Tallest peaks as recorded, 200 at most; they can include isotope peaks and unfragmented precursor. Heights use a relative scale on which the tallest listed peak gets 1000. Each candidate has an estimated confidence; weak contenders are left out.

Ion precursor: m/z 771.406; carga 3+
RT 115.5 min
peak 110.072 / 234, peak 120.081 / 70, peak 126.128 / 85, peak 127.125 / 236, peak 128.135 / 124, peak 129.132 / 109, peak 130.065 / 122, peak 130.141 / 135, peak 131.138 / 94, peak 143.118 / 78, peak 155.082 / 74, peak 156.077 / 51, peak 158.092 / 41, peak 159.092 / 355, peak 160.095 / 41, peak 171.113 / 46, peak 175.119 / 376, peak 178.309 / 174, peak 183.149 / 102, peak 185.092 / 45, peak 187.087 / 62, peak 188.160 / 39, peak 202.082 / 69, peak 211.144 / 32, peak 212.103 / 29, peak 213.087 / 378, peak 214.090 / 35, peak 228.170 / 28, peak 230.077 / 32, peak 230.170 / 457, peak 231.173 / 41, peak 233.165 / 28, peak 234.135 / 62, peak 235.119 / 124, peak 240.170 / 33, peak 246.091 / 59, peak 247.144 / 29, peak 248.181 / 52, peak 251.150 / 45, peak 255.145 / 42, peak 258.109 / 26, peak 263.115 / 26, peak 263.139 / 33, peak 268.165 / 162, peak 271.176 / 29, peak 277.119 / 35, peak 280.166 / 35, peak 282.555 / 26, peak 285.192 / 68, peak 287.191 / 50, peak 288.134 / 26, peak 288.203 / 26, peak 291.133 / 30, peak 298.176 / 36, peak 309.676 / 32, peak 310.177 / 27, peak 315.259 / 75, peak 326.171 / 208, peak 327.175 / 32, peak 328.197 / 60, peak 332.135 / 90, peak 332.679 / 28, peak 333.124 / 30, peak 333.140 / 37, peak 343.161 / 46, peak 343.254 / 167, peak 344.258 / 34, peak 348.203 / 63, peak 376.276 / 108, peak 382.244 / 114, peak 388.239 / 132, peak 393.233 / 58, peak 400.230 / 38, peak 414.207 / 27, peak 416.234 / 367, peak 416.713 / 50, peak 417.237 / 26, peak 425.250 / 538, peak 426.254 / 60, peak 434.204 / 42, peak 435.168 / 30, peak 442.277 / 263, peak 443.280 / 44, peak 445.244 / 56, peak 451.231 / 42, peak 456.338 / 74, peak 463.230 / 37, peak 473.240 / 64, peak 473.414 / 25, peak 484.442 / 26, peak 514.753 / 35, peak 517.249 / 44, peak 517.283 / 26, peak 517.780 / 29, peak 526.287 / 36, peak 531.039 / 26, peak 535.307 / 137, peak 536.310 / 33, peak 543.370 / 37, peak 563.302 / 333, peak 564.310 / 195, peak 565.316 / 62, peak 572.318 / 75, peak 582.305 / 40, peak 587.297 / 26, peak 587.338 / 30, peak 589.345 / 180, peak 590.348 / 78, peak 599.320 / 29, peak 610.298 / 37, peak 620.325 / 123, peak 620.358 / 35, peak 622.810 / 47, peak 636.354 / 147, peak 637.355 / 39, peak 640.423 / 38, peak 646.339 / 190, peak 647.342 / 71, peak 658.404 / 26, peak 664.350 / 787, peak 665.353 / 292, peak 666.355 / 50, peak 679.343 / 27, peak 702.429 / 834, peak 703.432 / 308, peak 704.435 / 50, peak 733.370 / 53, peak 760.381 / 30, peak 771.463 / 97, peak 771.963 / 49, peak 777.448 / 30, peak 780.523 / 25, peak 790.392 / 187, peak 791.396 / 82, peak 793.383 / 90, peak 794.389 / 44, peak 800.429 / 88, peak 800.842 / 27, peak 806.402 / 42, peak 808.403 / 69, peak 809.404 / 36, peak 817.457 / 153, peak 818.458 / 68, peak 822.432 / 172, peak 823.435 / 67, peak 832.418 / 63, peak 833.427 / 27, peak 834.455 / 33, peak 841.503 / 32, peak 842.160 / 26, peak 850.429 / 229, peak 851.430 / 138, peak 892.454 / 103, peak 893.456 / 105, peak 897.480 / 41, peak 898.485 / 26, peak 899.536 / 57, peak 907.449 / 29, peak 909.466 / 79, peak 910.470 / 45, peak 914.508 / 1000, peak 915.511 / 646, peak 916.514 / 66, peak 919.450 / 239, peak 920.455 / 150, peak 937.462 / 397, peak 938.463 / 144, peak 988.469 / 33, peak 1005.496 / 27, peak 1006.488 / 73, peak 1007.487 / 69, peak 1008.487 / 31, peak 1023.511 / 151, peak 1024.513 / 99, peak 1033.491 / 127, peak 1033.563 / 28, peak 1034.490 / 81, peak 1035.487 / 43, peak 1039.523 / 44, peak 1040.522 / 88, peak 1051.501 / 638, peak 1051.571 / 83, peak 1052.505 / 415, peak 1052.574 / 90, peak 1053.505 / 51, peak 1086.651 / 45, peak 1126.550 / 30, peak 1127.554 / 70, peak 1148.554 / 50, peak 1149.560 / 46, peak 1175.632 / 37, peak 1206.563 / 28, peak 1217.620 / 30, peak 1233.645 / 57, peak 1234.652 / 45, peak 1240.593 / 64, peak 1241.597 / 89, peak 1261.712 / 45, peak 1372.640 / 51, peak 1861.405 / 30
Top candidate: (+229.16)-GEFTWSNPLHPDIFPGLR, probability 99%
PTMs: a TMT 6/10/11-plex tag on the N-terminus; Formula: C106[13C]4H159N26[15N]O28; Cleavages seen: 16 of 17; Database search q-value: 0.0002; Source protein: Sphingosine-1-phosphate lyase 1 (Sgpl1, Q8R0X7); Protein positions: 165-182; Organism: Mus musculus; Cleavage: one end was not made by the enzyme; Residues whose order the peaks leave open: P15-G16
Ions assigned: 175.119 -> y1+; 288.203 -> y2+; 442.277 -> y4+; 589.345 -> y5+; 702.429 -> y6+; 817.457 -> y7+; 914.508 -> y8+; 1051.571 -> y9+; 526.287 -> y9++; 1261.712 -> y11+; 287.191 -> b1+; 416.234 -> b2+; 563.302 -> b3+; 664.350 -> b4+; 850.429 -> b5+; 937.462 -> b6+; 1051.501 -> b7+; 1148.554 -> b8+; 158.092 -> y1-NH3+; 271.176 -> y2-NH3+; 328.197 -> y3-NH3+; 425.250 -> y4-NH3+; 572.318 -> y5-NH3+; 800.429 -> y7-NH3+; 400.230 -> y7-H2O++; 897.480 -> y8-NH3+; 1033.563 -> y9-H2O+; 517.283 -> y9-H2O++; 646.339 -> b4-H2O+; 832.418 -> b5-H2O+; 919.450 -> b6-H2O+; 1033.491 -> b7-H2O+; 388.239 -> a2+; 535.307 -> a3+; 636.354 -> a4+; 822.432 -> a5+; 909.466 -> a6+; 1023.511 -> a7+; 143.118 -> GL-CO internal; 155.082 -> PG internal; 171.113 -> GL internal; 183.149 -> PL-CO internal; 185.092 -> PD-CO internal; 202.082 -> SN internal; 211.144 -> PL internal; 212.103 -> NP internal; 213.087 -> PD internal; 235.119 -> HP internal; 251.150 -> LH internal; 268.165 -> PGL internal; 277.119 -> EF internal; 288.134 -> TW internal; 326.171 -> PDI internal; 348.203 -> PLH internal; 463.230 -> LHPD internal; 473.240 -> PDIF internal; 110.072 -> immonium H; 120.081 -> immonium F; 159.092 -> immonium W; 230.170 -> tag ion; 126.128 -> reporter ion; 127.125 -> reporter ion; 128.135 -> reporter ion; 129.132 -> reporter ion; 130.141 -> reporter ion; 131.138 -> reporter ion; 160.095 -> immonium W M+1; 214.090 -> PD internal M+1; 231.173 -> tag ion M+1; 327.175 -> PDI internal M+1; 417.237 -> b2+ M+1; 426.254 -> y4-NH3+ M+1; 443.280 -> y4+ M+1; 517.780 -> y9-H2O++ M+1; 536.310 -> a3+ M+1; 564.310 -> b3+ M+1; 565.316 -> b3+ M+2; 590.348 -> y5+ M+1; 637.355 -> a4+ M+1; 647.342 -> b4-H2O+ M+1; 665.353 -> b4+ M+1; 666.355 -> b4+ M+2; 703.432 -> y6+ M+1; 704.435 -> y6+ M+2; 818.458 -> y7+ M+1; 823.435 -> a5+ M+1; 833.427 -> b5-H2O+ M+1; 851.430 -> b5+ M+1; 898.485 -> y8-NH3+ M+1; 910.470 -> a6+ M+1; 915.511 -> y8+ M+1; 916.514 -> y8+ M+2; 920.455 -> b6-H2O+ M+1; 938.463 -> b6+ M+1; 1024.513 -> a7+ M+1; 1034.490 -> b7-H2O+ M+1; 1035.487 -> b7-H2O+ M+2; 1052.505 -> b7+ M+1; 1052.574 -> y9+ M+1; 1053.505 -> b7+ M+2; 1149.560 -> b8+ M+1

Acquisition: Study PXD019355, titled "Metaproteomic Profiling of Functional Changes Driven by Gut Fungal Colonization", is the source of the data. The sample derives from Mus musculus. Sample details: material: jejunal tissue. Enzyme: trypsin. MS instrument: Orbitrap Fusion Lumos | fragmentation: HCD.